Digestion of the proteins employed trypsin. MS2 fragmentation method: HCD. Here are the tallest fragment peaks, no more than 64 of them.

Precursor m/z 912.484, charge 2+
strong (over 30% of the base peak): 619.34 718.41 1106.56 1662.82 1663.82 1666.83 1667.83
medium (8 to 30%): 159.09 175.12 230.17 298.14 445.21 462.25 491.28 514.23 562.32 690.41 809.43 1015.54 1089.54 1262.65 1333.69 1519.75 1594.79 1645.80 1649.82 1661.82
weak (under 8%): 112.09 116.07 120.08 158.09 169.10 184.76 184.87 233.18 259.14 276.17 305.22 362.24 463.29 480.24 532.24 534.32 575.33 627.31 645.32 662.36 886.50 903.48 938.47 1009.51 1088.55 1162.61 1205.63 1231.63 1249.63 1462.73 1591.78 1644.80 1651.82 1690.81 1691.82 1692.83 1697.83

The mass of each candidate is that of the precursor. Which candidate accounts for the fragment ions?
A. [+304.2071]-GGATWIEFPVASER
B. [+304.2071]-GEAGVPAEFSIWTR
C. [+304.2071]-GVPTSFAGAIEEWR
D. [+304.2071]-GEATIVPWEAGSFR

B, which is [+304.2071]-GEAGVPAEFSIWTR.

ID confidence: 0.99
Fragment ions: immonium R-NH3 at 112.09; immonium F at 120.08; y1-NH3+ at 158.09; immonium W at 159.09; internal PA at 169.10; y1+ at 175.12; y2-NH3+ at 259.14; y2+ at 276.17; internal PAE at 298.14; cleaved tag at 305.22; b1+ at 362.24; internal PAEF at 445.21; y3+ at 462.25; a2+ at 463.29; b2+ at 491.28; internal PAEFS at 532.24; a3+ at 534.32; b3+ at 562.32; y4+ at 575.33; b4+ at 619.34; internal PAEFSI at 645.32; y5+ at 662.36; a5+ at 690.41; b5+ at 718.41; y6+ at 809.43; b7+ at 886.50; p-H2O++ at 903.48; y7+ at 938.47; y8+ at 1009.51; b8+ at 1015.54; y9-H2O+ at 1088.55; y9-NH3+ at 1089.54; y9+ at 1106.56; b9+ at 1162.61; y10+ at 1205.63; b10-H2O+ at 1231.63; b10+ at 1249.63; y11+ at 1262.65; y12+ at 1333.69; y13+ at 1462.73